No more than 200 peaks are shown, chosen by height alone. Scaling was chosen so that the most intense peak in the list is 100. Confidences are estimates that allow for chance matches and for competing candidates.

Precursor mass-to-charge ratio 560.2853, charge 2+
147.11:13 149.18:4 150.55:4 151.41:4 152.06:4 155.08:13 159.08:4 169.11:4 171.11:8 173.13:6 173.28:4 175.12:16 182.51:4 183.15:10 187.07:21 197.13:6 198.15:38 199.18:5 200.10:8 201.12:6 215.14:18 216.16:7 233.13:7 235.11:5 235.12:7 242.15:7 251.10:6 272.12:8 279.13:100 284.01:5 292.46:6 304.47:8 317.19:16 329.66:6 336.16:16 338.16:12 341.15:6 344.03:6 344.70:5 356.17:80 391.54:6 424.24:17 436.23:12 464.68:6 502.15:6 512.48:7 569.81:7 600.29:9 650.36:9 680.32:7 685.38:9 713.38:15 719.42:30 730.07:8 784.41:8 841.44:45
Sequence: AFHPFIAGPY
Probability: 99%
PTMs: none
Molecular formula: C57H74N12O12
Calculated mass: 1118.5549 Da
Error: +1.0 ppm
Intensity explained: 42%
Bond coverage: 5 of 9
Source protein: Vigilin (Hdlbp, Q8VDJ3)
Position in protein: 232-241
Precursor neutral mass: 1118.556 Da
Residues the ladder does not order: A1-H3, P4-F5, P9-Y10
Fragment assignments:
m/z 242.15: internal IAG
m/z 279.13: y2
m/z 336.16: y3
m/z 338.16: b3-H2O
m/z 356.17: b3
m/z 600.29: b5
m/z 685.38: a6
m/z 713.38: b6
m/z 784.41: b7
m/z 841.44: b8

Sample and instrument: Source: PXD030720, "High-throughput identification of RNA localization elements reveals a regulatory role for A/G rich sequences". Sampled organism(s): Mus musculus. Desthiobiotinylated in vitro transcribed RNA probes on streptavidin beads incubated with differentiated CAD or N2a cell lysate; eluates TCA-precipitated, microwave-assisted trypsin digestion; nanoAcquity UPLC with Q Exactive, HCD; MaxQuant label-free. Sample conditions: material: RNA pull-down eluate from differentiated neuronal cell lysate; extract: desthiobiotinylated RNA affinity purification. The protease here was trypsin. The instrument was Q Exactive HF. Processing: isotope clusters collapsed and converted to charge 1; other peaks left as measured.